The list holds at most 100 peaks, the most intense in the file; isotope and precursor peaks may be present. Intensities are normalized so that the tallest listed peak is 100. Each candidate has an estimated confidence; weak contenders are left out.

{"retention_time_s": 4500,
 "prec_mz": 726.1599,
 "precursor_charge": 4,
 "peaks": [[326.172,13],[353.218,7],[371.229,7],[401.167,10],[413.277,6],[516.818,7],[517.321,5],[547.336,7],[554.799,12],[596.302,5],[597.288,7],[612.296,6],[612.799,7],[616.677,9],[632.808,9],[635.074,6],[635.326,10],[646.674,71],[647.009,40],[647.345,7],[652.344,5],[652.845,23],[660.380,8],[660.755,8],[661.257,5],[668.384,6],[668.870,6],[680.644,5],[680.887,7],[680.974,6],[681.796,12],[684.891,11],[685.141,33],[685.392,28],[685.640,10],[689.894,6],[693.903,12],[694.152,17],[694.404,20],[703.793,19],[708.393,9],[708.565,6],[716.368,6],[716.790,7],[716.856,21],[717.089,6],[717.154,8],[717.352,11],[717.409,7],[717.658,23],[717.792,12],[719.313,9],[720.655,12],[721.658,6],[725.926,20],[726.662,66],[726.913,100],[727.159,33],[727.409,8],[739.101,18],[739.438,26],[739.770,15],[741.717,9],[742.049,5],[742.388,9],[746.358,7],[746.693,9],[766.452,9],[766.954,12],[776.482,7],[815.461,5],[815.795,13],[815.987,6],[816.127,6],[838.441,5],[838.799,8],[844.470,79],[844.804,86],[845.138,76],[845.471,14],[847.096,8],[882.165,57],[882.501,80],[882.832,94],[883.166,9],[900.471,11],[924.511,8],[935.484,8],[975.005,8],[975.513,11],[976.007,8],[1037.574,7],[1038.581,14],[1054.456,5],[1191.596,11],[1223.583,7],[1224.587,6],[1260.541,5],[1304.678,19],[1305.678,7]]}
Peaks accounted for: 547.336 y(4); 776.482 y(6) +TK; 516.818 y(9)++ +GAK; 766.452 y(14)++; 815.987 y(15)++ +V; 668.384 y(18)+++ +RES; 739.101 y(20)+++ +VL; 815.461 y(22)+++ +ND; 844.470 y(23)+++ +S; 882.165 y(24)+++ +I; 693.903 y(25)++++ +K; 371.229 b(3) +[Acetyl]-SKI; 353.218 b(3)-H2O; 1037.574 b(9)-H2O; 517.321 y(9)++ M+1; 694.152 y(25)++++ M+1; 694.404 y(25)++++ M+2; 739.438 y(20)+++ M+1; 739.770 y(20)+++ M+2; 766.954 y(14)++ M+1; 815.795 y(22)+++ M+1; 816.127 y(22)+++ M+2; 844.804 y(23)+++ M+1; 845.138 y(23)+++ M+2; 845.471 y(23)+++ M+3; 882.501 y(24)+++ M+1; 882.832 y(24)+++ M+2; 883.166 y(24)+++ M+3
Putative peptide: [Acetyl]-SKISNDVLRESVSALVEGAKTKPRKF
How sure: 85%
Theoretical neutral mass: 2900.6084 Da | Precursor mass error: +0.7 ppm | Cleavages seen: 11 of 25 | Neutral mass: 2900.610 Da

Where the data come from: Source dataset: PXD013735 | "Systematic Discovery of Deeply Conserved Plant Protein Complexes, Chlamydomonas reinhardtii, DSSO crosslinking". Sample from Chlamydomonas reinhardtii. Sample details: run type: fraction series; strain: UTEX 90; material: whole-cell native extract; treatment: DSSO crosslinking (0.5 mM, 1 hour); extract: size exclusion chromatography fraction of native extract; fraction: SEC fraction 15. Peptides were generated by digestion with chymotrypsin. Acquisition details: instrument Orbitrap Fusion Lumos, fragmentation CID.